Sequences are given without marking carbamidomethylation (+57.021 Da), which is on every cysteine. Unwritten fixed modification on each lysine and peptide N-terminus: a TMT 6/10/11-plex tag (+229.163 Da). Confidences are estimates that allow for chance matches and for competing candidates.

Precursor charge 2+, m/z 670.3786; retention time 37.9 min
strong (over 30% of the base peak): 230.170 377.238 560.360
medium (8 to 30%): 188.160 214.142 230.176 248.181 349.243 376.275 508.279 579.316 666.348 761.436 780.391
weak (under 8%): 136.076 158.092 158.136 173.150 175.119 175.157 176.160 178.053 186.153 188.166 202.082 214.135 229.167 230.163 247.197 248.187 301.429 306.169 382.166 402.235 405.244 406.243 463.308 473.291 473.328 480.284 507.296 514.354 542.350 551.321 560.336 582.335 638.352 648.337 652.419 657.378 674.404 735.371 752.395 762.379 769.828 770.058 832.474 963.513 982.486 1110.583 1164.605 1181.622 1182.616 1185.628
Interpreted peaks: 376.275 y1+ +K | 463.308 y2+ +S | 560.360 y3+ +P | 674.404 y4+ +N | 761.436 y5+ +S | 832.474 y6+ +A | 963.513 y7+ +M | 377.238 b1+ +F | 508.279 b2+ +M | 579.316 b3+ +A | 666.348 b4+ +S | 780.391 b5+ +N | 542.350 y3-H2O+ | 657.378 y4-NH3+ | 648.337 b4-H2O+ | 762.379 b5-H2O+ | 349.243 a1+ | 480.284 a2+ | 551.321 a3+ | 638.352 a4+ | 752.395 a5+ | 202.082 int(SN) | 230.170 tag ion
Top hit: FMASNPSK
Match probability: 99%
Lower-ranked matches: none close
Modified residues: only the fixed ones | Chemical formula: C54[13C]8H100N12[15N]2O16S | Monoisotopic mass: 1338.7372 Da | Intensity explained: 72% | Cleavages seen: 7 of 7 | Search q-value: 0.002

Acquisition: Species of origin: Mus musculus. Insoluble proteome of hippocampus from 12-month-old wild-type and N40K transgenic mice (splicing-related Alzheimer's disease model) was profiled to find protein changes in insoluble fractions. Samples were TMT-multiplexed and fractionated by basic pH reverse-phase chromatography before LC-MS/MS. Hippocampus extracted with RIPA; insoluble pellet in 8 M urea/2% SDS, in-gel digestion, TMT labeling, basic pH RP-HPLC into 80 fractions, 2.5 h C18 nanoLC gradient, Q Exactive HF data-dependent MS/MS. The sample: run type: fraction series; material: hippocampus; time: 12 months of age; extract: RIPA-insoluble fraction (8 M urea, 2% SDS); tmt mix: wild type and N40K transgenic; fraction: 28. Protein cleavage by trypsin. Run on Q Exactive HF, fragmented with HCD.